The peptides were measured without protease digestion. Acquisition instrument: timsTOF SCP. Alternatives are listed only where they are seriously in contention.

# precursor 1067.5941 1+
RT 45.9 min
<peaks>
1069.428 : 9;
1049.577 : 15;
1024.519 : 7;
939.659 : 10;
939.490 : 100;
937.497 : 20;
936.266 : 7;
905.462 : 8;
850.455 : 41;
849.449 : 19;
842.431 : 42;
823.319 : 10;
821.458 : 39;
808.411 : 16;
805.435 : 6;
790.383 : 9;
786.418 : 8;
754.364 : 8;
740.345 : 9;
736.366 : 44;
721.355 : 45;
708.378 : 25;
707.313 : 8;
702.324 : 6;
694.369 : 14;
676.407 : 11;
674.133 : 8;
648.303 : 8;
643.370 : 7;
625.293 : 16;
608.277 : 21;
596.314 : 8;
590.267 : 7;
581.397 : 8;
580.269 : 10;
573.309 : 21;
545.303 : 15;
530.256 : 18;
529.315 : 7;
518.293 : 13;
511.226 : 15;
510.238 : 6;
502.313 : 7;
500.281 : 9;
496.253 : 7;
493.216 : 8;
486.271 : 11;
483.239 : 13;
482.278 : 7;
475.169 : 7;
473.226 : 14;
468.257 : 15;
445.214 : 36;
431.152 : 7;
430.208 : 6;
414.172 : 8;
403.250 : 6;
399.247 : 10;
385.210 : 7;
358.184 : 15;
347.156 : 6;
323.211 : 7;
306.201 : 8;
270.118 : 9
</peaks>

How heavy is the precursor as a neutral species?
Take the m/z, subtract 1.00728, multiply what remains by 1, and you get 1066.587 Da.

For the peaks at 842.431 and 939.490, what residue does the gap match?
Difference 97.059, in line with proline (P) (residue mass 97.053).

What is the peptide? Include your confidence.
KPPYSYISL
ID confidence: 99%

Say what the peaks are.
323.211 is b3, 414.172 is internal YSY, 445.214 is internal PPYS, 468.257 is b4-H2O, 486.271 is b4, 511.226 is internal PYSY, 545.303 is a5, 573.309 is b5, 608.277 is internal PPYSY, 708.378 is a6, 721.355 is internal PPYSYI, 736.366 is b6, 821.458 is a7, 842.431 is y7, 849.449 is b7, 939.490 is y8, 1049.577 is parent-H2O

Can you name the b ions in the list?
b3, b4, b5, b6 and b7.